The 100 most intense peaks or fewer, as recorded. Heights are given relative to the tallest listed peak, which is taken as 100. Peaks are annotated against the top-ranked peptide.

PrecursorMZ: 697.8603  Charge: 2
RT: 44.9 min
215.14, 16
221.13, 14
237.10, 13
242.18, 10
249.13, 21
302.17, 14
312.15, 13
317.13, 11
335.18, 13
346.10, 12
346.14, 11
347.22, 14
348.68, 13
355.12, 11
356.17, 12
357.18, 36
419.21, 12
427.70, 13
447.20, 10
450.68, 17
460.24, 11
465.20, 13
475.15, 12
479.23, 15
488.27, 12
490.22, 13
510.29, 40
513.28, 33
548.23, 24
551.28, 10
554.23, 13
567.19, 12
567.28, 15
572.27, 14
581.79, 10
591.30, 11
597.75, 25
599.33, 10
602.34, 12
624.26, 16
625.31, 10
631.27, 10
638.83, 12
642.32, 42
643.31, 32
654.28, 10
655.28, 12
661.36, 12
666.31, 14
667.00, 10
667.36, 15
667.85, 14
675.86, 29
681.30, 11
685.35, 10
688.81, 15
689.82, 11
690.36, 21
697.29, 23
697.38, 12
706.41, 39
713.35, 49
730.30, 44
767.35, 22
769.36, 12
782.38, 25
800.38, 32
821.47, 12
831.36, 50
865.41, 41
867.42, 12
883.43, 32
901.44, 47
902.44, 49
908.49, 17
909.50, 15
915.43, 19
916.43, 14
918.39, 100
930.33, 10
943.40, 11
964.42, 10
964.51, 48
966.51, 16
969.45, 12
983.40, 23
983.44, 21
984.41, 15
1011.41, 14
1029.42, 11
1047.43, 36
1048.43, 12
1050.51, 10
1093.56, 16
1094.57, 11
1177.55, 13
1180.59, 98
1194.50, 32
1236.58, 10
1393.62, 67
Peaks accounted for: 1180.59 (y11) | 964.51 (y9) | 510.29 (y4) | 706.41 (y6) | 215.14 (b2) | 1093.56 (y10) | 347.22 (y3) | 302.17 (b3) | 867.42 (b9-H2O) | 638.83 (y12-NH3(2+)) | 581.79 (y11-H2O(2+)) | 242.18 (y2-H2O)
Peptide call: TLSEGSNPVYSIK
P(correct): 0.99
Competing matches: none
Formula: C61H99N15O22
Calculated monoisotopic mass: 1393.7089 Da
Error: -2.1 ppm
Bond coverage: 6 of 12

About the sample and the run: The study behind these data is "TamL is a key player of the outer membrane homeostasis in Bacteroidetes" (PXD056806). Organism: Flavobacterium johnsoniae. Outer membrane or OMV proteins digested by FASP with trypsin; nanoLC (C18 Aurora 25 cm, 60 min gradient) on timsTOF Pro with DDA-PASEF. Recorded for this sample: medium: CYE medium. Protease: trypsin. Spectra from timsTOF Pro.